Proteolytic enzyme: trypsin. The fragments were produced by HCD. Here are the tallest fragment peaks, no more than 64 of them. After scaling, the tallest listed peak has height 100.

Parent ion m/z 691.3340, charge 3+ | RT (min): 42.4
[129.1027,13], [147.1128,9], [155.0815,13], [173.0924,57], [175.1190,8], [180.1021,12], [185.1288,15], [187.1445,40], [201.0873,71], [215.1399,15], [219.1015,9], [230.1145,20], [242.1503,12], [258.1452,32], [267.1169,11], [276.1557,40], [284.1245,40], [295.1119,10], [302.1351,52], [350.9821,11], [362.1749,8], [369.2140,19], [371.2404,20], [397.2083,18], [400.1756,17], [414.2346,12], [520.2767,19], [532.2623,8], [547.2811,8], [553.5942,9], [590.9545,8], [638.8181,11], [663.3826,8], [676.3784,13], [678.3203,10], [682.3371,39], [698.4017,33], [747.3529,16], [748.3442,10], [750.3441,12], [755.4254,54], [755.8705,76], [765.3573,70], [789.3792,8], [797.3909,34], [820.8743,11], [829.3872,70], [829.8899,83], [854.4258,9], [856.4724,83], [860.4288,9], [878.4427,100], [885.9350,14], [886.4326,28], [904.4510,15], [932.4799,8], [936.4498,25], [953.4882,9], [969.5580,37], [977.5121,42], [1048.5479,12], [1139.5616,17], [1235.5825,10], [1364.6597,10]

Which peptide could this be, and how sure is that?
AETLM[+15.9949]FSNNAVISMRDEK - firm

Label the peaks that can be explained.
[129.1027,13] [y1-H2O], [147.1128,9] [y1], [155.0815,13] [?], [173.0924,57] [a2], [175.1190,8] [?], [180.1021,12] [?], [185.1288,15] [?], [187.1445,40] [int(TL-CO)], [201.0873,71] [b2], [215.1399,15] [int(TL)], [219.1015,9] [?], [230.1145,20] [?], [242.1503,12] [?], [258.1452,32] [y2-H2O], [267.1169,11] [int(M[+15.9949]F-CO)], [276.1557,40] [y2], [284.1245,40] [b3-H2O], [295.1119,10] [int(M[+15.9949]F)], [302.1351,52] [b3], [350.9821,11] [?], [362.1749,8] [int(TLM[+15.9949])], [369.2140,19] [?], [371.2404,20] [?], [397.2083,18] [b4-H2O], [400.1756,17] [?], [414.2346,12] [?], [520.2767,19] [?], [532.2623,8] [?], [547.2811,8] [y4], [553.5942,9] [?], [590.9545,8] [y15^3], [638.8181,11] [y11^2], [663.3826,8] [?], [676.3784,13] [?], [678.3203,10] [y5], [682.3371,39] [y12^2], [698.4017,33] [?], [747.3529,16] [y6-H2O], [748.3442,10] [?], [750.3441,12] [?], [755.4254,54] [?], [755.8705,76] [y13^2], [765.3573,70] [y6], [789.3792,8] [?], [797.3909,34] [y14-CH4SO^2], [820.8743,11] [y14-NH3^2], [829.3872,70] [y14^2], [829.8899,83] [y14^2 isotope], [854.4258,9] [?], [856.4724,83] [?], [860.4288,9] [y7-H2O], [878.4427,100] [y7], [885.9350,14] [y15^2], [886.4326,28] [y15^2 isotope], [904.4510,15] [y16-CH4SO^2], [932.4799,8] [?], [936.4498,25] [y16^2], [953.4882,9] [?], [969.5580,37] [?], [977.5121,42] [y8], [1048.5479,12] [y9], [1139.5616,17] [?], [1235.5825,10] [?], [1364.6597,10] [?]